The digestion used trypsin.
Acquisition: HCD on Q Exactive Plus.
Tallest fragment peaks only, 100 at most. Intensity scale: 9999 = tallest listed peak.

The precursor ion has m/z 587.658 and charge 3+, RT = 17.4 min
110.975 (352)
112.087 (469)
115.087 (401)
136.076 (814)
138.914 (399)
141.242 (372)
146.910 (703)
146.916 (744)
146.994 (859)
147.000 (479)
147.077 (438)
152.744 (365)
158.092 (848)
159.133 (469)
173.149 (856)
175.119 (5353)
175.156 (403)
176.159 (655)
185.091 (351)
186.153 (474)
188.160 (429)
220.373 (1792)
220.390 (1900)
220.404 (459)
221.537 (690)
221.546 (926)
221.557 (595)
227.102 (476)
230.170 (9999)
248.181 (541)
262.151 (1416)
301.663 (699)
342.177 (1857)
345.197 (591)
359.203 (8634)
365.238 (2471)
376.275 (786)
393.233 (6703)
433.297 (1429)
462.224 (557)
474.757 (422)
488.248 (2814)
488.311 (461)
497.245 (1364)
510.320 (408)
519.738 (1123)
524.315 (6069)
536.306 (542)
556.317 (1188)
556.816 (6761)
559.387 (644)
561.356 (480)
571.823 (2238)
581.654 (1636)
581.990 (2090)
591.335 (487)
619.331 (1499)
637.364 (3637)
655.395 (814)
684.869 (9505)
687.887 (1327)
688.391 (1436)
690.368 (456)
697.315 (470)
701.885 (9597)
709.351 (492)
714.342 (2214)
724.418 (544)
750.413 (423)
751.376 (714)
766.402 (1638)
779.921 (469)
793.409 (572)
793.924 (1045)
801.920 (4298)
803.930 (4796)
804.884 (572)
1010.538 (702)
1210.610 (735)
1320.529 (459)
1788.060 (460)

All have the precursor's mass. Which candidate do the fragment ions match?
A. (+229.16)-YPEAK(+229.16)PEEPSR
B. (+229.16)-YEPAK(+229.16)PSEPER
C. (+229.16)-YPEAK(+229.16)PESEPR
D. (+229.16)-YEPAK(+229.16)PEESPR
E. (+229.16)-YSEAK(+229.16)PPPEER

Selected: A, (+229.16)-YPEAK(+229.16)PEEPSR. For the b and y ions, the match counts are 16 for A, 10 for B, 12 for C, 14 for D and 4 for E.

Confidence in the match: 99%
What each peak is:
Imm-R-NH3: 112.087
Imm-Y: 136.076
y1-NH3: 158.092
y1: 175.119
internal PS: 185.091
internal PE: 227.102
tag ion: 230.170
y2: 262.151
y3-NH3: 342.177
y3: 359.203
a1: 365.238
b1: 393.233
y4: 488.248
b5^2: 524.315
y7^2: 536.306
y8^2: 571.823
precursor-H2O^3: 581.654
precursor-NH3^3: 581.990
a3: 591.335
b3: 619.331
b7^2: 637.364
internal PEAK(+229.16): 655.395
y10^2: 684.869
b4: 690.368
y6-NH3: 697.315
b8^2: 701.885
y6: 714.342
b9^2: 750.413
b10^2: 793.924